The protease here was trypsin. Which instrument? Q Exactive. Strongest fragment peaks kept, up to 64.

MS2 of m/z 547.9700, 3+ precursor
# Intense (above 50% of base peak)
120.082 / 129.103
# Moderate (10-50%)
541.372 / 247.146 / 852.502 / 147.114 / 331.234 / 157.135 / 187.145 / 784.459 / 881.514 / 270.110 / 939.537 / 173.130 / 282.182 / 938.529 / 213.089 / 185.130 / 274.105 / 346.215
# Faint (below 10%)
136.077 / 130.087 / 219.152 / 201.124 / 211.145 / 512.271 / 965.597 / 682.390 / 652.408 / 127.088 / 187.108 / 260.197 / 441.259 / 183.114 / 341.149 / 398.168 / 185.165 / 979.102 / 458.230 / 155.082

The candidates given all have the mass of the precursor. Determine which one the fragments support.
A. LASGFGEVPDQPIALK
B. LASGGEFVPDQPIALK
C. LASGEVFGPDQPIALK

(C)

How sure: 0.99
Assigned peaks: Imm-F at 120.082, internal GP-CO at 127.088, y1-H2O at 129.103, y1-NH3 at 130.087, y1 at 147.114, internal GP at 155.082, a2 at 157.135, b2 at 185.130, internal PI at 211.145, internal PD at 213.089, internal VF-CO at 219.152, internal VF at 247.146, y2 at 260.197, internal GPD at 270.110, internal SGE at 274.105, internal PIA at 282.182, y3 at 331.234, internal PDQ at 341.149, internal GPDQ at 398.168, y8++ at 441.259, b5 at 458.230, y5 at 541.372, y6-NH3 at 652.408, y7 at 784.459, y8 at 881.514, y9 at 938.529, y9 isotope at 939.537